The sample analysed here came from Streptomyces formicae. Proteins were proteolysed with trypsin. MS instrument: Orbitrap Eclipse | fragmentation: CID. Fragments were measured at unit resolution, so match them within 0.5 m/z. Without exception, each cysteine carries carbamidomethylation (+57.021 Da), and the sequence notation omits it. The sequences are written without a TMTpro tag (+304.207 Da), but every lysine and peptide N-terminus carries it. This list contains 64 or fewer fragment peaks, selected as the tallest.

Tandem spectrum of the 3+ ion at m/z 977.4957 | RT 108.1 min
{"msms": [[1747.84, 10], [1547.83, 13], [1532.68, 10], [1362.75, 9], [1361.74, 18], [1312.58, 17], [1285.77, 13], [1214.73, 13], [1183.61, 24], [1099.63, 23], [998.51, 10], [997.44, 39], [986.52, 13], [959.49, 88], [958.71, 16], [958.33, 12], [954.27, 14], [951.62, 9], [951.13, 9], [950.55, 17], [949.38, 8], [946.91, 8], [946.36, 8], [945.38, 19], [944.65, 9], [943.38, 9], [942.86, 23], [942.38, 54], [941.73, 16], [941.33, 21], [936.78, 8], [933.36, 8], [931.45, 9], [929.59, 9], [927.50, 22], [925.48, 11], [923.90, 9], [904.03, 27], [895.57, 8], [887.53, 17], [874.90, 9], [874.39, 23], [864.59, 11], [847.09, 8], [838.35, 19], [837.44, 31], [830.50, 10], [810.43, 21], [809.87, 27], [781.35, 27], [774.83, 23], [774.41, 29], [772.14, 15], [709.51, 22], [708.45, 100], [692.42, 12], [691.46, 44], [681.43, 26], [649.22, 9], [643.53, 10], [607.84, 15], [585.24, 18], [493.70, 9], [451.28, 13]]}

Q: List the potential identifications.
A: SAEVPVVIDFWAEWCEPCK
Reliability: firm, 99%

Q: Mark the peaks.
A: {"451.28": "y1", "708.45": "y3", "837.44": "y4", "997.44": "y5", "1183.61": "y6", "1312.58": "y7", "691.46": "b4", "887.53": "b6", "986.52": "b7", "1099.63": "b8", "1214.73": "b9", "607.84": "b9++", "1361.74": "b10", "681.43": "b10++", "1547.83": "b11", "774.41": "b11++", "809.87": "b12++", "1747.84": "b13", "874.39": "b13++", "692.42": "b4 isotope", "709.51": "y3 isotope", "838.35": "y4 isotope", "998.51": "y5 isotope", "1362.75": "b10 isotope"}

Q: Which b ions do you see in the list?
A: b4, b6, b7, b8, b9, b10, b11, b12 and b13.

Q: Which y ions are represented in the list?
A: y1, y3, y4, y5, y6 and y7.

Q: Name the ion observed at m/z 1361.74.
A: The peak at m/z 1361.74 comes from b10, that is, the first 10 residues (SAEVPVVIDF), charge 1+.